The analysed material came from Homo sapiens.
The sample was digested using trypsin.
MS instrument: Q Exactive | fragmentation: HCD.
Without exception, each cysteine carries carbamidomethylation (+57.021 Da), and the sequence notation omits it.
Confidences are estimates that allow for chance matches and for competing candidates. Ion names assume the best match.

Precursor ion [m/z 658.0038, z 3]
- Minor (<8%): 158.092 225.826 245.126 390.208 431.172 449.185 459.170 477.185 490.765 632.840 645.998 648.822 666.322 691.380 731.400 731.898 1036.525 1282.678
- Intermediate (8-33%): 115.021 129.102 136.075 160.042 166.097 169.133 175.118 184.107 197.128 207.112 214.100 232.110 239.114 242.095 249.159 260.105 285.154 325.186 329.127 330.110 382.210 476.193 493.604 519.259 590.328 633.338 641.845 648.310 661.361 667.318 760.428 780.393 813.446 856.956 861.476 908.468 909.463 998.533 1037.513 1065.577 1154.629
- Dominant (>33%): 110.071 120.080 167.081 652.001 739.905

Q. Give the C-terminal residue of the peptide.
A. R = arginine.

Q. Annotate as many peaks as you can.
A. 175.118 (y1 +R), 590.328 (y5), 661.361 (y6 +A), 760.428 (y7 +V), 861.476 (y8 +T), 998.533 (y9 +H), 1154.629 (y11 +GV), 1282.678 (y12 +Q), 641.845 (y12^2), 691.380 (y13^2 +V), 739.905 (y14^2 +P), 813.446 (y15^2 +F), 856.956 (y16^2 +S), 260.105 (b2 +QM), 158.092 (y1-17), 245.126 (y2-17), 490.765 (y9-18^2), 632.840 (y12-18^2), 633.338 (y12-17^2), 731.400 (y14-17^2), 242.095 (b2-18), 329.127 (b3-18), 330.110 (b3-17), 476.193 (b4-18), 232.110 (a2), 652.001 (p-18^3), 169.133 (internal PV-28), 197.128 (internal PV), 239.114 (internal HT), 285.154 (internal VQG), 325.186 (internal PVQ), 382.210 (internal PVQG), 110.071 (H immonium), 120.080 (F immonium), 731.898 (y14-17^2 13C)

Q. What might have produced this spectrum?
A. QMSFPVQGVHTVAQTVSR, very strong, 99%

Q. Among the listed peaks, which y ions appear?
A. y1, y5, y6, y7, y8, y9, y11, y12, y13, y14, y15 and y16.

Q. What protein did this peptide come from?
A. AT-rich interactive domain-containing protein 2 (ARID2, Q68CP9), residues 666 to 683.

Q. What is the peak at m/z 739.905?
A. It is y14^2 at m/z 739.905: the last 14 residues (PVQGVHTVAQTVSR), charge 2+.

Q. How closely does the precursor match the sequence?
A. Referenced to the computed m/z of 658.0072, the error is -5.1 ppm.